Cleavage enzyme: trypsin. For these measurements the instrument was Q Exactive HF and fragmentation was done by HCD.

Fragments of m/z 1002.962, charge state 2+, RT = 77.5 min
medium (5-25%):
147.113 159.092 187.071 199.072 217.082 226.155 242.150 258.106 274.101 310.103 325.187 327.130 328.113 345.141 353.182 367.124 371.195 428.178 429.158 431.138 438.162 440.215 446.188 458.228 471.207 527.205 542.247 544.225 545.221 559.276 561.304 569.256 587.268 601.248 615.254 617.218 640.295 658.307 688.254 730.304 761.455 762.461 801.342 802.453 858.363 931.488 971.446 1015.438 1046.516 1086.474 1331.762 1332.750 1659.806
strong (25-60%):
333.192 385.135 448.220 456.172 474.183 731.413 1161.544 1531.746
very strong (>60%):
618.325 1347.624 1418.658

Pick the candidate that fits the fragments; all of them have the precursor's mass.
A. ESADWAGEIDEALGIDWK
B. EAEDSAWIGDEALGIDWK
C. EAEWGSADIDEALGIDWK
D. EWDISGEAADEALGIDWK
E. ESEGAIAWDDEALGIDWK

E - ESEGAIAWDDEALGIDWK.

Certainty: 99%
Peak assignments: y1 (147.113), y2 (333.192), y3 (448.220), y4 (561.304), y5 (618.325), y6 (731.413), y7 (802.453), y8 (931.488), y9 (1046.516), y10 (1161.544), y11 (1347.624), y12 (1418.658), y13 (1531.746), y15 (1659.806), b2 (217.082), b5 (474.183), b6 (587.268), b7 (658.307), b2-H2O (199.072), b3-H2O (328.113), b4-H2O (385.135), b5-H2O (456.172), b6-H2O (569.256), b7-H2O (640.295), a5 (446.188), a6 (559.276), internal-EG (187.071), internal-GAI (242.150), internal-SEG (274.101), internal-SEGA (345.141), internal-EGAI (371.195), internal-DDEA (431.138), imm. W (159.092)